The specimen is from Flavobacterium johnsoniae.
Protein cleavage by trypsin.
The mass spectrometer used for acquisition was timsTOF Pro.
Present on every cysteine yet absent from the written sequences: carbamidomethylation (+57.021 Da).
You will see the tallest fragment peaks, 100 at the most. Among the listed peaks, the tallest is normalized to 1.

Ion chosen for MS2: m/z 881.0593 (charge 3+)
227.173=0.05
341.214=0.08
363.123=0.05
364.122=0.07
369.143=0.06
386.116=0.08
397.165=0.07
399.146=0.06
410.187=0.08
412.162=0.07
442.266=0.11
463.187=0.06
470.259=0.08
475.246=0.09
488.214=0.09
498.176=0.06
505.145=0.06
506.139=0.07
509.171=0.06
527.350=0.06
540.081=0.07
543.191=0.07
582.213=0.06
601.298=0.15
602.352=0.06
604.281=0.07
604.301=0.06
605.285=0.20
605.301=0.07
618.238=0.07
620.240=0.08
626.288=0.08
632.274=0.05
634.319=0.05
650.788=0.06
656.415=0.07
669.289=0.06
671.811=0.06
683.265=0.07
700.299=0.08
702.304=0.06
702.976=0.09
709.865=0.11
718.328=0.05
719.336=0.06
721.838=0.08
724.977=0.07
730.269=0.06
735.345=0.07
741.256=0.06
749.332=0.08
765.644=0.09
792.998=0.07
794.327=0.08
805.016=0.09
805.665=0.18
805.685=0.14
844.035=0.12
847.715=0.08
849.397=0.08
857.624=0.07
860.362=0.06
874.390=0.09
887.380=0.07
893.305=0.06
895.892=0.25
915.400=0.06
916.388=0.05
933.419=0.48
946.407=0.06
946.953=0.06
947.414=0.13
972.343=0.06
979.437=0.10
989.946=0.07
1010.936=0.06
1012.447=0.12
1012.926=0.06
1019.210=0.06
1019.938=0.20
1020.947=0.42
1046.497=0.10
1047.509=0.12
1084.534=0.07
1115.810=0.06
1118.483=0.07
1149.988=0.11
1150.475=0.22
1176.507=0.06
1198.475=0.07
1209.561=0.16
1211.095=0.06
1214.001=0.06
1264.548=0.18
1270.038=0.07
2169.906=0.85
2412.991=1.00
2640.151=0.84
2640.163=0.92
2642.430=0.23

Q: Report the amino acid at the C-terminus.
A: R, arginine.

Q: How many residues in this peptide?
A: The peptide is 21 residues long.

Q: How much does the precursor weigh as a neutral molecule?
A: In daltons, 2640.156, from (m/z − 1.00728) × 3.

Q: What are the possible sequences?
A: VLNEM[Oxidation]M[Oxidation]TYADTMYINTNEHYR [0.90]

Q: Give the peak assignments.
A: 410.187 is y6++; 475.246 is y3; 604.281 is y4; 605.285 is y9++; 718.328 is y5; 887.380 is y14-NH3++; 895.892 is y14++; 915.400 is y7-H2O; 916.388 is y7-NH3; 933.419 is y7; 946.407 is y15++; 1010.936 is y16-H2O++; 1019.938 is y16++; 1046.497 is y8; 1047.509 is y8 13C; 1209.561 is y9

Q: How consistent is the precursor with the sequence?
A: That is an error of +10.1 ppm, since the calculated m/z is 881.0504.